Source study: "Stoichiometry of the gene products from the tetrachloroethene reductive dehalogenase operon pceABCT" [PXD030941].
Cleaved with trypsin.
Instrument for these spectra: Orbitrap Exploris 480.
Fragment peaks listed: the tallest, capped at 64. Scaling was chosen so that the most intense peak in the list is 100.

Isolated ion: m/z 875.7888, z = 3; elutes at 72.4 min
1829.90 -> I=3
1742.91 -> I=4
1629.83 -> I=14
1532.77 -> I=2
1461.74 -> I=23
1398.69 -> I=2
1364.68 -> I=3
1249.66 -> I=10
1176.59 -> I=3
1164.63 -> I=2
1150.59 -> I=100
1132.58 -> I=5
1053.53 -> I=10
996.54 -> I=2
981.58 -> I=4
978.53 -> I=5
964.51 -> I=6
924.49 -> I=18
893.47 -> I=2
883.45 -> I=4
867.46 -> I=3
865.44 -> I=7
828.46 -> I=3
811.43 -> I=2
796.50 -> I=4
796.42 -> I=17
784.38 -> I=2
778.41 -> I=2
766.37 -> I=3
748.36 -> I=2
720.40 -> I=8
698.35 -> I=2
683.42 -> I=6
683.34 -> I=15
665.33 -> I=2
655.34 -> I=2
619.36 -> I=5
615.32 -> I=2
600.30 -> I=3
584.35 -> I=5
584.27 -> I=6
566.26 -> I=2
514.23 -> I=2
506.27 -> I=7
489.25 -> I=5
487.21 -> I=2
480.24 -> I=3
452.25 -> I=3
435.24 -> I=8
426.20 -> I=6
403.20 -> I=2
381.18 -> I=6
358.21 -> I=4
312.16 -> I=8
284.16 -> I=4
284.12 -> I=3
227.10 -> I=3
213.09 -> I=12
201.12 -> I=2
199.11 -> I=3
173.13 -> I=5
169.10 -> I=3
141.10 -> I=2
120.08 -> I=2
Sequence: SIPVGGDSAVLPAPDVPEGFTLAPYR [near certain, 99%]
Calculated mass: 2624.3486 Da
Intensity explained: 72%
Bonds covered: 15 of 25
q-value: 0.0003
Measured neutral mass: 2624.345 Da
Ion assignments:
120.08	F immonium
141.10	int(PA-28)
169.10	int(PA)
173.13	a2
199.11	int(PE-28)
201.12	b2
213.09	int(PD)
227.10	int(PE)
284.12	int(APD)
312.16	int(PDV)
381.18	int(PAPD)
426.20	int(PVGGD)
435.24	y3
480.24	int(PAPDV)
506.27	y4
619.36	y5
720.40	y6
766.37	b9-18
784.38	b9
865.44	b10-18
883.45	b10
924.49	y8
978.53	b11-18
996.54	b11
1053.53	y9
1132.58	y10-18
1150.59	y10
1164.63	b13
1249.66	y11
1364.68	y12
1461.74	y13
1532.77	y14
1629.83	y15
1742.91	y16